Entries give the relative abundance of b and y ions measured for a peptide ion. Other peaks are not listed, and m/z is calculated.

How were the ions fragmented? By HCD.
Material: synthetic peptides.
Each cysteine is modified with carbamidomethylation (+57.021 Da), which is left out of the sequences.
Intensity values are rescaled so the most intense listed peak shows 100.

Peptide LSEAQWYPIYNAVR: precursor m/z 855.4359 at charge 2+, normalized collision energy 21
(175.119) 6 = y1
(201.123) 2 = b2
(330.166) 3 = b3
(401.203) 10 = b4
(459.267) 3 = y4
(529.262) 16 = b5
(622.331) 8 = y5
(715.341) 24 = b6
(755.378) 7 = y12^2+
(832.468) 100 = y7
(878.404) 30 = b7
(995.531) 60 = y8
(1088.541) 2 = b9
(1181.610) 34 = y9
(1309.669) 8 = y10
(1380.706) 4 = y11

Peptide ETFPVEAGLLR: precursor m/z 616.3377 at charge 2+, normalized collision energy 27
(175.119) 2 = y1
(231.098) 11 = b2
(288.203) 2 = y2
(378.166) 3 = b3
(401.287) 1 = y3
(427.758) 93 = y8^2+
(458.309) 11 = y4
(501.293) 42 = y9^2+
(529.346) 19 = y5
(658.388) 33 = y6
(757.457) 14 = y7
(854.509) 100 = y8
(1001.578) 10 = y9

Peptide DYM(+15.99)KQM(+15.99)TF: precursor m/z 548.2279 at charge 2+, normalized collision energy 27
(166.086) 88 = y1
(267.134) 62 = y2
(279.098) 43 = b2
(415.165) 33 = b6^2+
(465.688) 39 = b7^2+
(670.323) 68 = y5
(682.286) 29 = b5
(817.358) 100 = y6
(829.322) 35 = b6
(930.370) 35 = b7

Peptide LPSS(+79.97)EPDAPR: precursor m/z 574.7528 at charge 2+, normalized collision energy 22
(175.119) 3 = y1
(211.144) 8 = b2
(272.172) 8 = y2
(298.176) 3 = b3
(343.209) 22 = y3
(458.236) 2 = y4
(465.174) 2 = b4
(518.211) 100 = y9^2+
(555.289) 25 = y5
(594.217) 9 = b5
(684.331) 6 = y6
(806.297) 16 = b7
(851.329) 3 = y7
(877.334) 2 = b8
(938.362) 10 = y8
(1035.414) 4 = y9

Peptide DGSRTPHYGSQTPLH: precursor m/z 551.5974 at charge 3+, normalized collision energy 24
(156.077) 100 = y1
(269.161) 5 = y2
(366.214) 20 = y3
(376.178) 77 = b7^2+
(451.722) 22 = y8^2+
(457.709) 47 = b8^2+
(467.261) 7 = y4
(486.220) 22 = b9^2+
(517.237) 5 = b5
(520.251) 2 = y9^2+
(529.736) 9 = b10^2+
(568.778) 3 = y10^2+
(593.765) 13 = b11^2+
(644.289) 33 = b12^2+
(682.352) 9 = y6
(692.816) 5 = b13^2+
(739.373) 40 = y7
(749.358) 82 = b14^2+
(751.348) 25 = b7
(902.437) 24 = y8

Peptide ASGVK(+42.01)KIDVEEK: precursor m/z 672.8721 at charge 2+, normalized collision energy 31
(147.113) 50 = y1
(159.076) 11 = b2
(216.098) 18 = b3
(276.155) 74 = y2
(315.166) 20 = b4
(405.198) 23 = y3
(421.243) 2 = b8^2+
(485.272) 29 = b5
(504.266) 58 = y4
(515.793) 61 = y8^2+
(565.327) 24 = y9^2+
(593.838) 91 = y10^2+
(599.819) 1 = b11^2+
(613.367) 13 = b6
(619.293) 48 = y5
(637.354) 91 = y11^2+
(726.451) 26 = b7
(732.377) 73 = y6
(841.478) 43 = b8
(860.472) 100 = y7
(940.546) 19 = b9
(1030.578) 91 = y8
(1069.589) 30 = b10
(1129.646) 6 = y9
(1186.668) 17 = y10
(1198.631) 13 = b11
(1273.700) 2 = y11

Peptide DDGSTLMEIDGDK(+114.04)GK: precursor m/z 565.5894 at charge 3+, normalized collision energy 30
(147.113) 12 = y1
(204.134) 8 = y2
(231.061) 38 = b2
(281.153) 3 = y4^2+
(288.083) 11 = b3
(367.177) 5 = y6^2+
(375.115) 3 = b4
(423.719) 6 = y7^2+
(446.272) 20 = y3
(476.162) 2 = b5
(553.761) 8 = y9^2+
(561.299) 8 = y4
(589.246) 10 = b6
(610.303) 5 = y10^2+
(618.321) 48 = y5
(720.287) 6 = b7
(732.854) 4 = y13^2+
(733.348) 100 = y6
(846.432) 41 = y7
(849.329) 5 = b8
(975.474) 30 = y8
(1106.515) 19 = y9